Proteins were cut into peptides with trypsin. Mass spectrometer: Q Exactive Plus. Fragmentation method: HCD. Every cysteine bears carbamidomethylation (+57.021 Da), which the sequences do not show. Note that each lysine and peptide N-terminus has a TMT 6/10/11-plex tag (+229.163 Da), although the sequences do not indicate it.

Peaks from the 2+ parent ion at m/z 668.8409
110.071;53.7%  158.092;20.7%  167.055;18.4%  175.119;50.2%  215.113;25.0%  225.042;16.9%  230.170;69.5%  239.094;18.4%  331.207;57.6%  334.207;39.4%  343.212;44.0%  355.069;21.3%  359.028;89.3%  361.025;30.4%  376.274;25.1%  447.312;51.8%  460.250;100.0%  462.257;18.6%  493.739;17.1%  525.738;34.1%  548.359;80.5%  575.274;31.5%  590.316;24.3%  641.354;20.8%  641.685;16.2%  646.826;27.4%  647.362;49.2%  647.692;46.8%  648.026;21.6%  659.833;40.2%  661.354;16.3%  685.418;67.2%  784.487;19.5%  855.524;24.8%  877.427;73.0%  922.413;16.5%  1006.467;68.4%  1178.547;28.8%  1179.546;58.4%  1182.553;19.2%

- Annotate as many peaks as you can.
    175.119 y1 +R
  331.207 y3 +VG
  460.250 y4 +E
  575.274 y5 +D
  462.257 b2 +TM
  590.316 b3 +Q
  661.354 b4 +A
  877.427 b6 +TD
  1006.467 b7 +E
  158.092 y1-NH3
  215.113 y2-NH3
  659.833 precursor-H2O++
  230.170 whole tag

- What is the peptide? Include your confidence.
  1. TMQATDEVGR (firm)
Probable co-eluting peptide: DGSM[+15.9949]TGQQVAVHTAK, 3+, precursor 668.69. Ions: y1 376.274, y2 447.312, y3 548.359, y4 685.418, y5 784.487, y6 855.524, b7 922.413